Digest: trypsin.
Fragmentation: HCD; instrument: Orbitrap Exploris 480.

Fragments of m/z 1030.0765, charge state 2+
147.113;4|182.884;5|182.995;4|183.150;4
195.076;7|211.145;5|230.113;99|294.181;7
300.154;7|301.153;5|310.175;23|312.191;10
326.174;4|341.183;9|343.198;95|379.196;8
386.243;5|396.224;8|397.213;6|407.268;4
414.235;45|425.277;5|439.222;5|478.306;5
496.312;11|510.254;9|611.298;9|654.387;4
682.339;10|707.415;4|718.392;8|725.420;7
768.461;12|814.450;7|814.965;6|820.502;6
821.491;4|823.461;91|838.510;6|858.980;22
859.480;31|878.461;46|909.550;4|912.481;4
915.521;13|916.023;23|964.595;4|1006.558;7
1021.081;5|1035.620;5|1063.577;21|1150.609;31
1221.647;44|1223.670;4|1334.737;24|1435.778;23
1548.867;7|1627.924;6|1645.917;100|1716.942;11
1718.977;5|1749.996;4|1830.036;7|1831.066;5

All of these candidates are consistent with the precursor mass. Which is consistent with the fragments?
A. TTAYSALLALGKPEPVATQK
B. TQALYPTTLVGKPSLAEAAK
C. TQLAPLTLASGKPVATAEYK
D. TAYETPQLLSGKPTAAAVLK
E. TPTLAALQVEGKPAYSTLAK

C, namely TQLAPLTLASGKPVATAEYK. Matched b and y ions per candidate: 2 for A, 8 for B, 26 for C, 2 for D and 3 for E.

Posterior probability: 0.99
Interpreted peaks:
ion	m/z
y1	147.113
PL-CO internal	183.150
PL internal	211.145
b2	230.113
PLT-H2O internal	294.181
y2	310.175
PLT internal	312.191
b3-NH3	326.174
b3	343.198
a4	386.243
b4-H2O	396.224
b4-NH3	397.213
b4	414.235
PLTL internal	425.277
y3	439.222
PLTLA internal	496.312
y4	510.254
y5	611.298
y6	682.339
b7-H2O	707.415
y14^2	718.392
b7	725.420
y16-H2O^2	814.450
b8-H2O	820.502
y16^2	823.461
b8	838.510
y17^2	858.980
y17^2 iso1	859.480
y8	878.461
y18^2	915.521
y18^2 iso1	916.023
y9	1006.558
prec-H2O^2	1021.081
y10	1063.577
y11	1150.609
y12	1221.647
y13	1334.737
y14	1435.778
y15	1548.867
y16	1645.917
y17	1716.942
y18	1830.036